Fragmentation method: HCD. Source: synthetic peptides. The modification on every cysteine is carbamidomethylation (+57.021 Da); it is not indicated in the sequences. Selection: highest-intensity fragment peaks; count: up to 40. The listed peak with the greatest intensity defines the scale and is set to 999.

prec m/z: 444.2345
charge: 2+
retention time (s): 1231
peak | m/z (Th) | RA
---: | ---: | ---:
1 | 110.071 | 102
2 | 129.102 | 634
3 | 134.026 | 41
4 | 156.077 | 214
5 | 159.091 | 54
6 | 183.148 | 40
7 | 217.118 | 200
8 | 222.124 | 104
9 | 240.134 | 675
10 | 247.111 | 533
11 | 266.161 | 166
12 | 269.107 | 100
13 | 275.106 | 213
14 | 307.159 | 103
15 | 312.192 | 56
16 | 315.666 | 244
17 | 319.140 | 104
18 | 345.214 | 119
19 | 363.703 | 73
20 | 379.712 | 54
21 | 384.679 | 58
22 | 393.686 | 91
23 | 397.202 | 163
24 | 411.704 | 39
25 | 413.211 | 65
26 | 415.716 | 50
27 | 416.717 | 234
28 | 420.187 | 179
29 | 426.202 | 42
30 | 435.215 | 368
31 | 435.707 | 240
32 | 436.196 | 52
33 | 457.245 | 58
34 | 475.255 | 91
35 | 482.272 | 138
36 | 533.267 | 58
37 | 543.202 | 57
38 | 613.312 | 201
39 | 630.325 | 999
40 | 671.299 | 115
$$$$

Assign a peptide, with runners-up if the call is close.
EKPITYH (99%)

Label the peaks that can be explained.
m/z 110.07: imm(H)
m/z 156.08: y1
m/z 240.13: b2-H2O
m/z 312.19: internal-PIT
m/z 315.67: y5^2+
m/z 319.14: y2
m/z 379.71: y6^2+
m/z 420.19: y3
m/z 475.26: internal-PITY
m/z 533.27: y4
m/z 630.33: y5